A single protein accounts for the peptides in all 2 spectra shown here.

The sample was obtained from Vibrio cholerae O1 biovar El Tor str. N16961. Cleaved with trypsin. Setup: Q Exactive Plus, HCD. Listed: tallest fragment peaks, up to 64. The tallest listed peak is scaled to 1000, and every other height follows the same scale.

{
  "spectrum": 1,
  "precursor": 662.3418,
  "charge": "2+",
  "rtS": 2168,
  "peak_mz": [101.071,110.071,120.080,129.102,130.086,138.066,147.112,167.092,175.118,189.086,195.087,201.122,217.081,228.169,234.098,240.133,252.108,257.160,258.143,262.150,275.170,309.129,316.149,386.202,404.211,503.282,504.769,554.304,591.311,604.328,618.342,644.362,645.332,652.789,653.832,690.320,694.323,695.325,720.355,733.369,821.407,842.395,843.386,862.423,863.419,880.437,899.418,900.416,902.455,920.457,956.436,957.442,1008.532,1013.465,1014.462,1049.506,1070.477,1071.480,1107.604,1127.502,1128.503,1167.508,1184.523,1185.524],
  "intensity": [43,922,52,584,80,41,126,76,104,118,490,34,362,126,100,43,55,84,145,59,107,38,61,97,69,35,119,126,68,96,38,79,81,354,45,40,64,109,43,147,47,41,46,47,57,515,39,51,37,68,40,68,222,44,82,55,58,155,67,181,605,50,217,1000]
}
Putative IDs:
1) SEVKFETVEQK (99%)
Ions assigned:
129.102 y1-H2O+
880.437 y7+
217.081 b2+
1008.532 y8+
733.369 y6+
258.143 y2-NH3+
554.304 y9++
147.112 y1+
504.769 y8++
189.086 a2+
275.170 y2+
386.202 y3-H2O+
604.328 y5+
257.160 y2-H2O+
130.086 y1-NH3+
404.211 y3+
591.311 b5+
1107.604 y9+
316.149 b3+
863.419 y7-NH3+
1049.506 b9+
120.080 F immonium
862.423 y7-H2O+
821.407 b7+
653.832 parent-NH3++
720.355 b6+
101.071 Q immonium
902.455 b8-H2O+
503.282 y4+

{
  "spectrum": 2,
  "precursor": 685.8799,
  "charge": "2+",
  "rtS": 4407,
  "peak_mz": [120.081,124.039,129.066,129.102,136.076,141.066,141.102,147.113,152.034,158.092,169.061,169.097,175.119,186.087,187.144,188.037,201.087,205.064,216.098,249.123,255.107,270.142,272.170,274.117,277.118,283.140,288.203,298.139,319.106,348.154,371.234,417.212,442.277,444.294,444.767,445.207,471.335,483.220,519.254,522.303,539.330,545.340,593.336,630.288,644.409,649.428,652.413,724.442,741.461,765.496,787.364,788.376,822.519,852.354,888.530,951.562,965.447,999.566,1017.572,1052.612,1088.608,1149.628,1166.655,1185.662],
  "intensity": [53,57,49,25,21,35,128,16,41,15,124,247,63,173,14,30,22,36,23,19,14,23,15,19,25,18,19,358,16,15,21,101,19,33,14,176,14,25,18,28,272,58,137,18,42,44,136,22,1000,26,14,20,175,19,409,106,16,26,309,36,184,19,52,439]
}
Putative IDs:
1) GQPAEFPVTGVIR (90%)
Ions assigned:
741.461 y7+
1185.662 y11+
888.530 y8+
298.139 internal PAE
1017.572 y9+
169.097 internal PA
1088.608 y10+
445.207 internal PAEF
186.087 b2+
593.336 y11++
141.102 internal PA-CO
169.061 b2-NH3+
175.119 y1+
545.340 y5+
120.081 F immonium
644.409 y6+
444.294 y4+
999.566 y9-H2O+
277.118 internal EF
483.220 b5+
201.087 internal AE
371.234 y7++
288.203 y2+
249.123 internal EF-CO
630.288 b6+
283.140 b3+
158.092 a2+
348.154 internal AEF
444.767 y8++

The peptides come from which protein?
Peptidyl-prolyl cis-trans isomerase (VC_2568, Q9KP11).

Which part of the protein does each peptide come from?
SEVKFETVEQK (5-15), GQPAEFPVTGVIR (147-159).

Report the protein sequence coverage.
They cover 11% of the protein, 24 of its 209 residues.